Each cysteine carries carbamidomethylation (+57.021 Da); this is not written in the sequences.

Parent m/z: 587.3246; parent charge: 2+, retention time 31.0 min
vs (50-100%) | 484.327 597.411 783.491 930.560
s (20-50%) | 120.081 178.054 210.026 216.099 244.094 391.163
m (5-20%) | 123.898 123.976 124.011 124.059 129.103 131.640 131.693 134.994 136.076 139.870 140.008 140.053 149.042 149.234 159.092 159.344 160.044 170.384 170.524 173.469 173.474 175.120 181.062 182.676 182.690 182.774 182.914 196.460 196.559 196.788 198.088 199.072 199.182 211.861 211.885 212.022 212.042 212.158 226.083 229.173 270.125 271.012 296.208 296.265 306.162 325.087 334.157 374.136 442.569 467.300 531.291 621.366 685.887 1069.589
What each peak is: 175.120: y(1) +R | 484.327: y(4) +PVI | 597.411: y(5) +L | 783.491: y(6) +W | 930.560: y(7) +F | 244.094: b(2) +NE | 391.163: b(3) +F | 467.300: y(4)-NH3 | 226.083: b(2)-H2O | 374.136: b(3)-NH3 | 216.099: a(2) | 306.162: internal FW-CO | 334.157: internal FW | 120.081: imm(F) | 159.092: imm(W)
Peptide: NEFWLPVIR
Confidence: high, 99%
Intensity explained: 53%; Precursor neutral mass: 1172.635 Da; Peptide ends: one end was not made by the enzyme

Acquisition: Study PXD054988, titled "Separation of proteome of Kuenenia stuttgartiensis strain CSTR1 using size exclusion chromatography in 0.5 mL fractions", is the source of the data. The sample comes from Candidatus Kuenenia stuttgartensis. The peptides result from digestion with trypsin. Mass spectrometer Orbitrap Fusion, fragmentation HCD.